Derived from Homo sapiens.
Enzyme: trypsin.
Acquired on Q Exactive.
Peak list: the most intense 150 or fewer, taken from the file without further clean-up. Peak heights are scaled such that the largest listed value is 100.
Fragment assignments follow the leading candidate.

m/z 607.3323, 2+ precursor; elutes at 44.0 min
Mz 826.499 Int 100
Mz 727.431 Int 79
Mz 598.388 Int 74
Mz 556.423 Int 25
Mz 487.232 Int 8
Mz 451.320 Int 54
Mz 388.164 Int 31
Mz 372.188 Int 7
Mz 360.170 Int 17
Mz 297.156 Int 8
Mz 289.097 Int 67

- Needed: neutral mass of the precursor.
  1212.650 Da = 2 × (m/z − 1.00728).

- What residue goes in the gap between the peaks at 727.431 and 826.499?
  The match is valine (V): gap 99.068, residue mass 99.068.

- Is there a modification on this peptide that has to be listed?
  Yes, the peptide has carbamidomethylation on C2 and a TMTpro tag on K8.

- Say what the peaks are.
  826.499 y(4)
727.431 y(3)
598.388 y(2)
289.097 b(3)
451.320 y(1)
388.164 b(4)
360.170 a(4)
487.232 b(5)

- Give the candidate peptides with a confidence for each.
  GC[Carbamidomethyl]AVVEFK[TMTpro] [0.99]

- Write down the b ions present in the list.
  b3, b4 and b5.

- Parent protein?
  Heterogeneous nuclear ribonucleoprotein M (HNRNPM, P52272), residues 113 to 120.